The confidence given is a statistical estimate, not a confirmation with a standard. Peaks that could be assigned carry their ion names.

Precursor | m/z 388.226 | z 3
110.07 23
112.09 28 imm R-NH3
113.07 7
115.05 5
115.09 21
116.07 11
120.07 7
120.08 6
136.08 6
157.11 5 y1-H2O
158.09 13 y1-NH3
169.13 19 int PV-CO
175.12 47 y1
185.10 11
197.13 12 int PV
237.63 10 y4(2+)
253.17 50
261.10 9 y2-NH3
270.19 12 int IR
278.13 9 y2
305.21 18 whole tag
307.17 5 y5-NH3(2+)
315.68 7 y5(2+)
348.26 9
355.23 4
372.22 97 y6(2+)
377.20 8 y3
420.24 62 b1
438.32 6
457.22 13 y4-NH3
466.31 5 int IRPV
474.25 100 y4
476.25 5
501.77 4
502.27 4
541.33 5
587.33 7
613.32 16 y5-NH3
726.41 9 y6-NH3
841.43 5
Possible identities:
1. [TMTpro]-DIRPVCR 0.99
Theoretical neutral mass: 1161.6613 Da | Bond coverage: 6 of 6 | Precursor neutral mass: 1161.656 Da | Order taken from the database: none

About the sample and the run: Source organism: Homo sapiens. Conditions of this sample: strain: LNCaP; material: nuclear lysate. Proteolysis: trypsin. The fragmentation method was HCD, and the measurements were made on Orbitrap Exploris 480.